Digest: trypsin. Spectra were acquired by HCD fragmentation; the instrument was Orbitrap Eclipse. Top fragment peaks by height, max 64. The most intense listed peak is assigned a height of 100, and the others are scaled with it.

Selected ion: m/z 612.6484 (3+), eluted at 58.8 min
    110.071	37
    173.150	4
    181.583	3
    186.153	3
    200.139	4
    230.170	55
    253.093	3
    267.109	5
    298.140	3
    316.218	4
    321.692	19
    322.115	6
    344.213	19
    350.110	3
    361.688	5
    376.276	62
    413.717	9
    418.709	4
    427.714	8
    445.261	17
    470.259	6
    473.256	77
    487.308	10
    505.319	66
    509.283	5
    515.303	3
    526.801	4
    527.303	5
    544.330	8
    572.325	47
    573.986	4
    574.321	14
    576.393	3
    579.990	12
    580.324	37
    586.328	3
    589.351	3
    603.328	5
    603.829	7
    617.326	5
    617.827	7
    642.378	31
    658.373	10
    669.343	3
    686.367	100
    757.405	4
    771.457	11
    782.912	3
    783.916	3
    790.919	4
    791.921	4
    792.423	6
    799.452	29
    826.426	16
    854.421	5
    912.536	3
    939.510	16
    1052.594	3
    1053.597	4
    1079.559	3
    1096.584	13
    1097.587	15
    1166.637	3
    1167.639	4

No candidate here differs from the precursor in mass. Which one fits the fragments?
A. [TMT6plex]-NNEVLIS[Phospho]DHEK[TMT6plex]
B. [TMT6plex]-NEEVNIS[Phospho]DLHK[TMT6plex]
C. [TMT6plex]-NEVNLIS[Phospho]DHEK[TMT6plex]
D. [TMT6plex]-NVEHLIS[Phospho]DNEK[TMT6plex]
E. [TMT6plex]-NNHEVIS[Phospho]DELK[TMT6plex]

[TMT6plex]-NEVNLIS[Phospho]DHEK[TMT6plex], candidate C. Matches (b and y ions) = 9 for A, 4 for B, 11 for C, 4 for D and 2 for E.

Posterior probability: 0.99
Peak labels: 110.071 (immonium H), 230.170 (whole tag), 253.093 (internal DH), 267.109 (internal HE), 316.218 (a1), 321.692 (y3^2), 344.213 (b1), 376.276 (y1), 413.717 (y5-H3PO4^2), 445.261 (a2), 470.259 (y6-H3PO4^2), 473.256 (b2), 487.308 (y2-H2O), 505.319 (y2), 526.801 (y7-H3PO4^2), 527.303 (y7-H3PO4^2 M+1), 544.330 (a3), 572.325 (b3), 579.990 (parent-H3PO4^3), 617.326 (b9-H3PO4^2), 617.827 (b9-H3PO4^2 M+1), 642.378 (y3), 658.373 (a4), 669.343 (b4-NH3), 686.367 (b4), 757.405 (y4), 771.457 (a5), 799.452 (b5), 826.426 (y5-H3PO4), 912.536 (b6), 939.510 (y6-H3PO4), 1052.594 (y7-H3PO4), 1053.597 (y7-H3PO4 M+1), 1096.584 (b8-H3PO4), 1097.587 (b8-H3PO4 M+1), 1166.637 (y8-H3PO4), 1167.639 (y8-H3PO4 M+1)